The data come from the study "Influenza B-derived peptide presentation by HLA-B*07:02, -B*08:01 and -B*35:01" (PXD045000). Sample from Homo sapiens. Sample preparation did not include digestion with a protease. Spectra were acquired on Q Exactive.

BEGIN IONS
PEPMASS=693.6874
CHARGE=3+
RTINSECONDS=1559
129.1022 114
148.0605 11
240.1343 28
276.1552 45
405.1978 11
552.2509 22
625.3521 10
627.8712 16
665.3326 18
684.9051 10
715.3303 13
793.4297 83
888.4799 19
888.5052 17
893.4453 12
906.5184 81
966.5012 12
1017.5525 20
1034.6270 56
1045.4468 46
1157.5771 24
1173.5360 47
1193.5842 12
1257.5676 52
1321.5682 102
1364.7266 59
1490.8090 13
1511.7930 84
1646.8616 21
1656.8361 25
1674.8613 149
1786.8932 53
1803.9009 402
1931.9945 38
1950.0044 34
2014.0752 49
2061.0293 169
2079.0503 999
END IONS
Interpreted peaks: 148.0605 y1, 276.1552 y2, 405.1978 y3, 715.3303 y5, 1045.4468 y8, 1173.5360 y9, 1656.8361 y13, 893.4453 y14(2+), 552.2509 b4, 665.3326 b5, 793.4297 b6, 906.5184 b7, 625.3521 b10(2+), 1364.7266 b11, 1511.7930 b12, 1674.8613 b13, 1803.9009 b14, 1931.9945 b15, 966.5012 b15(2+), 888.5052 b7-18, 1786.8932 b14-17, 1646.8616 a13, 2079.0503 parent
Likeliest peptide: HREEIKIKSQDFYEKE
Estimated confidence: 99%
Modified residues: none
Theoretical neutral mass: 2078.0433 Da
Taxon: Homo sapiens
Precursor neutral mass: 2078.040 Da